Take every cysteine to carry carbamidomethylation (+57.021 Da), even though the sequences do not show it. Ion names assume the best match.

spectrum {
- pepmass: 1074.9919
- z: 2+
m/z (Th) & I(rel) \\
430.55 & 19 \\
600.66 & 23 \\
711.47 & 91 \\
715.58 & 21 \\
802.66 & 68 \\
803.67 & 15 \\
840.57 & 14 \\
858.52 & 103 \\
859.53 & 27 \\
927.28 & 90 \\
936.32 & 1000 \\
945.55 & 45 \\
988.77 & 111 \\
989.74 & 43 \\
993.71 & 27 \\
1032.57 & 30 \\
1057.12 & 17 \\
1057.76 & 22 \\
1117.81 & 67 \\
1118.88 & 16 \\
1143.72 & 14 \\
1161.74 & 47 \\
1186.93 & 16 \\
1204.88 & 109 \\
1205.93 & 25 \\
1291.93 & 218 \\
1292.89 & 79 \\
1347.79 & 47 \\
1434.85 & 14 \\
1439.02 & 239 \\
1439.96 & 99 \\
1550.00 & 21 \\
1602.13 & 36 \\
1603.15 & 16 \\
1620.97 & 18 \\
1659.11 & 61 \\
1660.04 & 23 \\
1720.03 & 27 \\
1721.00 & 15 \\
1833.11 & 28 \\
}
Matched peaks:
430.55	y4
600.66	y6
715.58	y7
802.66	y8
988.77	y9
1117.81	y10
1204.88	y11
1291.93	y12
1439.02	y13
1602.13	y14
1659.11	y15
936.32	y17++
993.71	y18++
711.47	b6
858.52	b7
945.55	b8
1032.57	b9
1161.74	b10
1347.79	b11
1434.85	b12
1550.00	b13
1620.97	b14
1720.03	b15
1833.11	b16
1186.93	y11-H2O
927.28	y17-H2O++
840.57	b7-H2O
1143.72	b10-H2O
803.67	y8 13C
859.53	b7 13C
989.74	y9 13C
1118.88	y10 13C
1205.93	y11 13C
1292.89	y12 13C
1439.96	y13 13C
1603.15	y14 13C
1660.04	y15 13C
1721.00	b15 13C
Match: YDPDGYFSSEWSDAVLGIK
Reliability: 0.99
PTMs: none | Formula: C99H137N21O33 | Theoretical neutral mass: 2147.9688 Da | Precursor mass error: +0.2 ppm | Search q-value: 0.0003 | Neutral mass: 2147.969 Da | Residues the ladder does not order: P3-D4, G17-K19

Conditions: Source species: Selaginella moellendorffii. Proteins were digested with trypsin. Source instrument: Orbitrap Fusion Lumos. MS2 resolution: low (0.5 m/z tolerance).